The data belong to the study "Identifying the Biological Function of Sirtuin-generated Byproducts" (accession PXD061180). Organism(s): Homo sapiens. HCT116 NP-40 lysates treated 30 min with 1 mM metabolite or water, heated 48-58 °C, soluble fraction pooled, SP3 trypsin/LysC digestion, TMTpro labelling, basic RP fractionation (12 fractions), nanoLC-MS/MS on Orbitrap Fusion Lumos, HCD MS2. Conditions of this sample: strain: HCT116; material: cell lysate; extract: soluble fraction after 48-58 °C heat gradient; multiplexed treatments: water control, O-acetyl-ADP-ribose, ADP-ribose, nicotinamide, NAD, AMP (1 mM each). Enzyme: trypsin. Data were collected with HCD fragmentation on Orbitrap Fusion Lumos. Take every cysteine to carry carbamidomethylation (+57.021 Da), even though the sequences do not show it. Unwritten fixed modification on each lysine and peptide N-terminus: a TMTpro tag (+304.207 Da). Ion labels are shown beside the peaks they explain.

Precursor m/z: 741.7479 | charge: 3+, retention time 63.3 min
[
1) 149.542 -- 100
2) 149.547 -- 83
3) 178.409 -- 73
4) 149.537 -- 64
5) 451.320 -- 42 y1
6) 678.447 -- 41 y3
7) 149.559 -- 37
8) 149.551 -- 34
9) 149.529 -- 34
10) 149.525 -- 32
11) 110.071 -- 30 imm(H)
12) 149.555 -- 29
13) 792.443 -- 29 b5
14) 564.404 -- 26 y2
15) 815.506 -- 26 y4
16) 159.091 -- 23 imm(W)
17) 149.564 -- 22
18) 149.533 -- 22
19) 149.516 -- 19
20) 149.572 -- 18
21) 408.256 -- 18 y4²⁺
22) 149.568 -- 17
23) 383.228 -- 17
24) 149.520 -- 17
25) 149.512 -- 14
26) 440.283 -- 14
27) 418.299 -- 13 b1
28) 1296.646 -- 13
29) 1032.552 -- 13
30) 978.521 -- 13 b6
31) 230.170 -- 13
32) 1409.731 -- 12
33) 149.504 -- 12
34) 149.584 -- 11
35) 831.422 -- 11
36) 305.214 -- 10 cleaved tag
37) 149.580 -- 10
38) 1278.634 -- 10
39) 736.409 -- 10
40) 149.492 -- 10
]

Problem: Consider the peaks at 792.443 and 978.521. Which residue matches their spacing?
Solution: The match is tryptophan (W): gap 186.078, residue mass 186.079.

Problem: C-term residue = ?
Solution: K, lysine.

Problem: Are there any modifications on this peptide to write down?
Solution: The answer is no.

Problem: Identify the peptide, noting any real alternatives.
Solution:
#1 IGSTEWSETLHNLK (99%)